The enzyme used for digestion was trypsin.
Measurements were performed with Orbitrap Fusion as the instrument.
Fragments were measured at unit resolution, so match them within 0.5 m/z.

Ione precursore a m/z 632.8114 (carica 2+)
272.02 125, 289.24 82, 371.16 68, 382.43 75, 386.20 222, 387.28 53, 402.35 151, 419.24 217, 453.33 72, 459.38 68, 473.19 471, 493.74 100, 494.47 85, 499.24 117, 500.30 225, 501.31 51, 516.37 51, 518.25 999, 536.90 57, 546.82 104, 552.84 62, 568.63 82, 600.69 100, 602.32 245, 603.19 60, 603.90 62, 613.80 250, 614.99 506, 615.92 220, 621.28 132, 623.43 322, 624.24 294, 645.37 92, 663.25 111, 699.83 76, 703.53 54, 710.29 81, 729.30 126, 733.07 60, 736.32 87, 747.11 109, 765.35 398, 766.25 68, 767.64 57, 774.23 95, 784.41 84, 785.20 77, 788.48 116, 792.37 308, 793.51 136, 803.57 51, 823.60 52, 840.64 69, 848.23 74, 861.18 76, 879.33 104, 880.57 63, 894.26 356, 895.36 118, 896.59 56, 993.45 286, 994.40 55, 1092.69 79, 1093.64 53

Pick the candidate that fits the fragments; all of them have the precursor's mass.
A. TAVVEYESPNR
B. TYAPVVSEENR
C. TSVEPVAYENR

A. Matches (b and y ions) = 15 for A, 4 for B and 3 for C.

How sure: 99%
Ion assignments: {"b3 or y2-17": 272.02, "y2": 289.24, "b4": 371.16, "y3": 386.20, "y3 isotope": 387.28, "y4": 473.19, "b5": 500.30, "b5 isotope": 501.31, "y9^2+": 546.82, "y5": 602.32, "y5 isotope": 603.19, "precursor-18^2+": 623.43, "b6-18": 645.37, "b6": 663.25, "y6": 765.35, "y6 isotope": 766.25, "b7": 792.37, "b7 isotope": 793.51, "b8": 879.33, "y7": 894.26, "y7 isotope": 895.36, "y8": 993.45, "y8 isotope": 994.40}